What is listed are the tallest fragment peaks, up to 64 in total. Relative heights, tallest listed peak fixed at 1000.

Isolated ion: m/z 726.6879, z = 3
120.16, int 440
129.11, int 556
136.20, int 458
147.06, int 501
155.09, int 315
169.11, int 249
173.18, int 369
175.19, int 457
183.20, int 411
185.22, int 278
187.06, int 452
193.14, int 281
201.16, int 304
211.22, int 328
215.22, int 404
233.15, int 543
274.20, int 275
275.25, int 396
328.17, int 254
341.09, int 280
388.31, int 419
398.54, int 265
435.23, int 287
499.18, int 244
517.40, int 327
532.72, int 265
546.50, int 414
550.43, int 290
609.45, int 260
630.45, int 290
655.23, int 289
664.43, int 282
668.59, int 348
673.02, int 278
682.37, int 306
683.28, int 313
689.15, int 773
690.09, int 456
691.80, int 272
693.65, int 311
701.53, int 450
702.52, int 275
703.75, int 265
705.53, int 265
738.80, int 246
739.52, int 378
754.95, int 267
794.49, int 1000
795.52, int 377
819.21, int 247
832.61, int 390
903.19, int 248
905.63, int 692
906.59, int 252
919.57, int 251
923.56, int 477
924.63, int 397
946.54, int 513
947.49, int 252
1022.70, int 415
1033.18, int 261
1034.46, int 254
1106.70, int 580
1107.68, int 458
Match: IPGTPM(ox)ADNKDVEPFDFIR, probability 0.99
Modifications: oxidation on M6
Chemical formula: C97H148N24O31S
Calculated mass: 2177.0463 Da
Mass error: -2.0 ppm
Share of listed intensity explained: 30%
Bonds covered: 10 of 18
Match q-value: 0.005
Neutral mass: 2177.042 Da
Fragment matches: y6 (794.49), y18 3+ (689.15), y15 2+ (905.63), y7 (923.56), y1 (175.19), imm. F (120.16), y8 (1022.70), a2 (183.20), y6 isotope (795.52), b2 (211.22), y4 (550.43), y3 (435.23), b2-H2O (193.14), b4 2+ (185.22), y18 2+ (1033.18), y12 3+ (499.18)

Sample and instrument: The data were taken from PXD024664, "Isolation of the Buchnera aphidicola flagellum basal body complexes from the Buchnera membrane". The sample originates from Buchnera aphidicola str. APS (Acyrthosiphon pisum). Sample details: strain: APS (symbiont of Acyrthosiphon pisum); material: Buchnera cells isolated from pea aphids; host: Acyrthosiphon pisum line LSR1, 4th instar. Proteins were subjected to digestion with trypsin. The instrument in this experiment was Orbitrap Fusion. The fragment scans are low resolution (about ±0.5 m/z).